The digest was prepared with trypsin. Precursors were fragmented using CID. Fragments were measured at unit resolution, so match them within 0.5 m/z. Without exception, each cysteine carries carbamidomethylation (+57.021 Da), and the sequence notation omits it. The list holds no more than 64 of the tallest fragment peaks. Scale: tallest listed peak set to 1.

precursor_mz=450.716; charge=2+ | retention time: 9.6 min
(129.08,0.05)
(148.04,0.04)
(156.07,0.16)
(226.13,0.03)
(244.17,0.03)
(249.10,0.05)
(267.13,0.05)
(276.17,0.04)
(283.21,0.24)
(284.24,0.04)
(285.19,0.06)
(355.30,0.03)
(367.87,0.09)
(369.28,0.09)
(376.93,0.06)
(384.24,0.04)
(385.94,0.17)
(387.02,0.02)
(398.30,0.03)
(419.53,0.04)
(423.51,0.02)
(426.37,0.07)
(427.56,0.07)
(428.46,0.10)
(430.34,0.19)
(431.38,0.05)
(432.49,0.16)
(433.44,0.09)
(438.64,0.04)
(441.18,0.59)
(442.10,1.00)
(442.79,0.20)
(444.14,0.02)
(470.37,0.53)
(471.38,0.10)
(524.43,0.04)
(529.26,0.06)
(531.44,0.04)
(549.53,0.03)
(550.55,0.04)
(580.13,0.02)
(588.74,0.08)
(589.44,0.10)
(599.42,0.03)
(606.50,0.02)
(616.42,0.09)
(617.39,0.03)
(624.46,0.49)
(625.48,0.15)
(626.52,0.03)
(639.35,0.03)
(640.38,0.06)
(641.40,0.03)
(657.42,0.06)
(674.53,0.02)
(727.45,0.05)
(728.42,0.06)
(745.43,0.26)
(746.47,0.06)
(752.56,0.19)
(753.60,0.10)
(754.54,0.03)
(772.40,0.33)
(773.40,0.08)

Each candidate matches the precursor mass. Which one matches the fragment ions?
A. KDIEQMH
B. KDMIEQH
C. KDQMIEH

Answer: C

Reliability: 0.99
Labelled peaks: 156.07 (y_1); 226.13 (b_2-H2O); 244.17 (b_2); 267.13 (y_2-H2O); 285.19 (y_2); 355.30 (b_3-NH3); 398.30 (y_3); 442.10 (parent-H2O²⁺); 529.26 (y_4); 599.42 (b_5-NH3); 616.42 (b_5); 617.39 (b_5 13C); 639.35 (y_5-H2O); 640.38 (y_5-NH3); 641.40 (y_5-NH3 13C); 657.42 (y_5); 727.45 (b_6-H2O); 728.42 (b_6-NH3); 745.43 (b_6); 746.47 (b_6 13C); 772.40 (y_6); 773.40 (y_6 13C)